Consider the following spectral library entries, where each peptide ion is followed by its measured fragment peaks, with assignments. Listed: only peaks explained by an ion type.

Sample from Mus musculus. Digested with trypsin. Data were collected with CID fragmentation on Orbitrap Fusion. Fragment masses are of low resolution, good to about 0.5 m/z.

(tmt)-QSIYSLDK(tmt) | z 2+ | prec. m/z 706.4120
	330.36|102 "a1"
	358.36|206 "b1"
	359.45|57 "b1 M+1"
	376.35|957 "y1"
	417.41|29 "a2"
	427.38|51 "b2-H2O"
	445.31|150 "b2"
	446.36|27 "b2 M+1"
	491.44|160 "y2"
	530.48|49 "a3"
	540.50|76 "b3-H2O"
	558.44|320 "b3"
	604.48|121 "y3"
	691.46|280 "y4"
	697.63|263 "precursor-H2O++"
	721.44|143 "b4"
	808.60|104 "b5"
	854.55|395 "y5"
	855.57|48 "y5 M+1"
	903.75|54 "b6-H2O"
	921.67|90 "b6"
	967.71|138 "y6"
	1018.69|38 "b7-H2O"
	1036.64|999 "b7"
	1037.56|157 "b7 M+1"
	1054.73|548 "y7"
Probability: 0.99